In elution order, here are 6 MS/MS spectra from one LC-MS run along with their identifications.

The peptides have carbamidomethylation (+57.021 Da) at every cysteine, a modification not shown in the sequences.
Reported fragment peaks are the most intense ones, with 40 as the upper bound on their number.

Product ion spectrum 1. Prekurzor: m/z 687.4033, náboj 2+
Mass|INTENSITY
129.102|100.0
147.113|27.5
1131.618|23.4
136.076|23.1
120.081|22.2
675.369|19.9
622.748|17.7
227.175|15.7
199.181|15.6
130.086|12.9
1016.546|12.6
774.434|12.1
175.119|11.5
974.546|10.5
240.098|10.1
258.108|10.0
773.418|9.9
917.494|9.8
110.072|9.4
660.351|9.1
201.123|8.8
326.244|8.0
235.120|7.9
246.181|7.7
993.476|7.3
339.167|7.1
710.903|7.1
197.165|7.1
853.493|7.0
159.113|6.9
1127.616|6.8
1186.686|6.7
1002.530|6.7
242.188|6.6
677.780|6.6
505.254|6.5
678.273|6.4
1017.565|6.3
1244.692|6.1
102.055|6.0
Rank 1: KIGGPTQFLANVK via the M+1 peak
Reliability: good, 90%
Also possible: none close
Peaks accounted for:
* 120.081 = immonium F
* 129.102 = y1-18
* 130.086 = y1-17
* 147.113 = y1
* 242.188 = b2
* 246.181 = y2
* 1017.565 = y9
* 1127.616 = b11
* 1131.618 = y11
* 1244.692 = y12

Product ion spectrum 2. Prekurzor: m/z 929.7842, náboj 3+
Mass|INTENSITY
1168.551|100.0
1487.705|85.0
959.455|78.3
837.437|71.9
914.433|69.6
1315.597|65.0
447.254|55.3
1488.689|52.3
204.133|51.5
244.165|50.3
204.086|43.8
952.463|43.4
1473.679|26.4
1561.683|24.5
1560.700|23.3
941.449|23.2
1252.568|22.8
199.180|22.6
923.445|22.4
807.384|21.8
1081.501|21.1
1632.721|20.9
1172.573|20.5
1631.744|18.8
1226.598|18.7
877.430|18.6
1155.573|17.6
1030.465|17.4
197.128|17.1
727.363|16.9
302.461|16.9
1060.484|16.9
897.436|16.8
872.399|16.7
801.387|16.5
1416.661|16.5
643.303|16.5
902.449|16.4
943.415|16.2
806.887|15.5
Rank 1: GLICNKDGTPVASGTFSEDGSFVKDGK via the M+1 peak
Reliability: firm, 99%
Also possible: none close
Peaks accounted for:
* 197.128 = internal-PV
* 204.133 = y2
* 447.254 = y4
* 727.363 = b15-18(2+)
* 801.387 = b7
* 807.384 = y16-18(2+)
* 837.437 = y8
* 914.433 = y18(2+)
* 923.445 = precursor-18(3+)
* 941.449 = b9-18
* 952.463 = y9
* 959.455 = b9
* 1081.501 = y10
* 1155.573 = b11
* 1168.551 = y11
* 1226.598 = b12
* 1315.597 = y12
* 1416.661 = y13
* 1473.679 = y14
* 1560.700 = y15
* 1631.744 = y16

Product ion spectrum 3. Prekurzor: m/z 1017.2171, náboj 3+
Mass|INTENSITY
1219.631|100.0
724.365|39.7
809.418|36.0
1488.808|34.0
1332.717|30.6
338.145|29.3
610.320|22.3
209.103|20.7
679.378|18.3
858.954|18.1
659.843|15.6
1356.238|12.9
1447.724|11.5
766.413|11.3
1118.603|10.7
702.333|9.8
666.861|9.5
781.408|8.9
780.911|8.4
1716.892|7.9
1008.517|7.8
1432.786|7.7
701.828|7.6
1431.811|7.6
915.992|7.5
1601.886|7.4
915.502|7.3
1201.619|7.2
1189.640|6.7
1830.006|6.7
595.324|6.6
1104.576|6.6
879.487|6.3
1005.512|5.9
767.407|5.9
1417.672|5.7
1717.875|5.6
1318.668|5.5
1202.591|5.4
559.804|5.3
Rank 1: AHEPKPITMIAEEIGVLPNELSPYGSKK via the M+1 peak
Reliability: good, 90%
Also possible: none close
Peaks accounted for:
* 209.103 = b2
* 338.145 = b3
* 559.804 = b10(2+)
* 595.324 = b11(2+)
* 610.320 = y11(2+)
* 659.843 = b12(2+)
* 666.861 = y12(2+)
* 679.378 = y6
* 724.365 = b13(2+)
* 766.413 = y7
* 780.911 = b14(2+)
* 781.408 = b14(2+)+i
* 809.418 = b15(2+)
* 858.954 = b16(2+)
* 879.487 = y8
* 915.502 = b17(2+)
* 1005.512 = b9
* 1104.576 = y10-18
* 1118.603 = b10
* 1189.640 = b11
* 1201.619 = y11-18
* 1219.631 = y11
* 1332.717 = y12
* 1356.238 = y25(2+)
* 1447.724 = b13
* 1488.808 = y14
* 1601.886 = y15
* 1716.892 = b16

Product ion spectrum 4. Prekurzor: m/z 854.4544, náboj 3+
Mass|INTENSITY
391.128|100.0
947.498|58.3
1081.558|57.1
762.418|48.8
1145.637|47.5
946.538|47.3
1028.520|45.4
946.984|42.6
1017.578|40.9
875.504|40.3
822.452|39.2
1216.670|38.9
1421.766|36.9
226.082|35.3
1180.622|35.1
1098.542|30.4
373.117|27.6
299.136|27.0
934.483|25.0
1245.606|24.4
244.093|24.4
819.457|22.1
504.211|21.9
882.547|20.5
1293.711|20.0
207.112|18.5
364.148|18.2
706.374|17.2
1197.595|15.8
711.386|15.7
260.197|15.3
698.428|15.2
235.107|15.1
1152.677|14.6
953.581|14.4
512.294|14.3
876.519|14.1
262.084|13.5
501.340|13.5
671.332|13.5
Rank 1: IKNDEALENAFVAGAAALNM(+15.99)LQLK via the M+1 peak
Reliability: good, 90%
Also possible: none close
Peaks accounted for:
* 260.197 = y2
* 501.340 = y4
* 671.332 = b6
* 762.418 = y6
* 875.504 = y7
* 946.538 = y8
* 953.581 = y9-64
* 1017.578 = y9
* 1098.542 = b10
* 1145.637 = y11
* 1152.677 = y12-64
* 1216.670 = y12
* 1245.606 = b11

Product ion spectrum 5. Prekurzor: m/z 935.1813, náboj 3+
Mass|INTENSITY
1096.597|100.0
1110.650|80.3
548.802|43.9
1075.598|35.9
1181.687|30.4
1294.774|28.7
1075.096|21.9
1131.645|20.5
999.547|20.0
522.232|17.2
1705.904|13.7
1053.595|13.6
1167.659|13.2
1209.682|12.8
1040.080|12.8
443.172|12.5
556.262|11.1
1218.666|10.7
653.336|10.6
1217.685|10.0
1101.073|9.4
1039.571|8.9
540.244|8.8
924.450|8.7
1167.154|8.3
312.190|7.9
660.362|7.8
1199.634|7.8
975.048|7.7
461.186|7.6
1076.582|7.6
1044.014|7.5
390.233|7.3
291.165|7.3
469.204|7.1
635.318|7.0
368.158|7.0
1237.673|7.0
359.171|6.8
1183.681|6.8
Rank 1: GFYTAIAEALLANEKLPPLEAAQVGSK via the M+2 peak
Reliability: firm, 99%
Also possible: none close
Peaks accounted for:
* 291.165 = y3
* 368.158 = b3
* 390.233 = y4
* 469.204 = b4
* 522.232 = b5-18
* 540.244 = b5
* 548.802 = y11(2+)
* 635.318 = b6-18
* 653.336 = b6
* 660.362 = y7
* 924.450 = b9
* 975.048 = y19(2+)
* 999.547 = y10
* 1039.571 = y20(2+)
* 1040.080 = y20(2+)+i
* 1075.096 = y21(2+)
* 1075.598 = y21(2+)+i
* 1096.597 = y11
* 1131.645 = y22(2+)
* 1167.154 = y23(2+)
* 1167.659 = y23(2+)+i
* 1209.682 = y12
* 1217.685 = y24(2+)
* 1705.904 = b16

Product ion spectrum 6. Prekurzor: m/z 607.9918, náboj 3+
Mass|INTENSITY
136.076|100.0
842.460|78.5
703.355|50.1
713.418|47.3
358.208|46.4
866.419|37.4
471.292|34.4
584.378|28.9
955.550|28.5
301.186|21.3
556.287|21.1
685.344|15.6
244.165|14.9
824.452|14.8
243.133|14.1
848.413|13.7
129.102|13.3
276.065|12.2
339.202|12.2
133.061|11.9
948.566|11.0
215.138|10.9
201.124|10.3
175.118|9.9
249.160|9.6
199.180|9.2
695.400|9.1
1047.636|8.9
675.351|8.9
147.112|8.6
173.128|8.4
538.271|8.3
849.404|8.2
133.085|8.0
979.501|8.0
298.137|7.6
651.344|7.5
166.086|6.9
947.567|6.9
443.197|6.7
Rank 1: GHTFLFYLEELLGGPK via the M+1 peak
Reliability: firm, 99%
Also possible: none close
Peaks accounted for:
* 129.102 = y1-18
* 136.076 = immonium Y
* 147.112 = y1
* 215.138 = internal-LE-28
* 243.133 = internal-LE
* 244.165 = y2
* 301.186 = y3
* 358.208 = y4
* 471.292 = y5
* 556.287 = b5
* 584.378 = y6
* 685.344 = b6-18
* 703.355 = b6
* 713.418 = y7
* 824.452 = y8-18
* 842.460 = y8
* 848.413 = b7-18
* 866.419 = b7
* 955.550 = y9
* 979.501 = b8

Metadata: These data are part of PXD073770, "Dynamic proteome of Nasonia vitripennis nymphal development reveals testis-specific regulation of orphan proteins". The sample was prepared from Nasonia vitripennis. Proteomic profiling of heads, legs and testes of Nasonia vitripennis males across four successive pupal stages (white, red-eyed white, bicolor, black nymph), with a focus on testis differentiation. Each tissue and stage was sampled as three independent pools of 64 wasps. Proteins were cut into peptides with trypsin. Source instrument: Q Exactive HF.